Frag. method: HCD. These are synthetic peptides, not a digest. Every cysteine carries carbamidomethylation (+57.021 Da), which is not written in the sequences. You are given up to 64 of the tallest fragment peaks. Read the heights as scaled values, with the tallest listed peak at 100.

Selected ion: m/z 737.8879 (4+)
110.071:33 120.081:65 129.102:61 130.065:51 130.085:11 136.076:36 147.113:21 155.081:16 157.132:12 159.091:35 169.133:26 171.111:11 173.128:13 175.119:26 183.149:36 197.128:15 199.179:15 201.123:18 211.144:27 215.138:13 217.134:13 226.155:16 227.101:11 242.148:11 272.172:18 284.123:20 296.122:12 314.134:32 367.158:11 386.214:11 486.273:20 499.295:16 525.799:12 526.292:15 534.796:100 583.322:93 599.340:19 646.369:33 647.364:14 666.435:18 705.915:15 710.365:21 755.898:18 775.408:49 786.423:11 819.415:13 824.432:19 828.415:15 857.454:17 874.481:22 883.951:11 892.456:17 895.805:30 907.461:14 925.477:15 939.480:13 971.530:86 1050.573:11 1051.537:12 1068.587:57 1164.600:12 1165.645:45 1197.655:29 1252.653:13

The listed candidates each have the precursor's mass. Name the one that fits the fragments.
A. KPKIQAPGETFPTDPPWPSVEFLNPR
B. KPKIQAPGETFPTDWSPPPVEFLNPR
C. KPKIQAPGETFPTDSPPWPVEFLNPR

B: KPKIQAPGETFPTDWSPPPVEFLNPR. Count the b and y ions that match: 14 for A, 22 for B and 16 for C.

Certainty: 0.99
Fragment ions: imm. F 120.08 | int(PG) 155.08 | imm. W 159.09 | int(PV-CO) 169.13 | y1+ 175.12 | int(PV) 197.13 | b2+ 226.16 | int(IQ) 242.15 | y2+ 272.17 | int(PGE) 284.12 | int(PTD-H2O) 296.12 | int(PTD) 314.13 | y3+ 386.21 | y8++ 486.27 | y4+ 499.30 | b10++ 525.80 | y9++ 534.80 | y10++ 583.32 | b11++ 599.34 | y5+ 646.37 | b6+ 666.44 | b14++ 755.90 | y6+ 775.41 | y14-NH3++ 819.42 | y7-NH3+ 857.45 | y7+ 874.48 | b16-NH3++ 883.95 | b16++ 892.46 | b25+++ 925.48 | y8+ 971.53 | y9-H2O+ 1050.57 | y9+ 1068.59 | y10+ 1165.65 | b11+ 1197.66 | y11+ 1252.65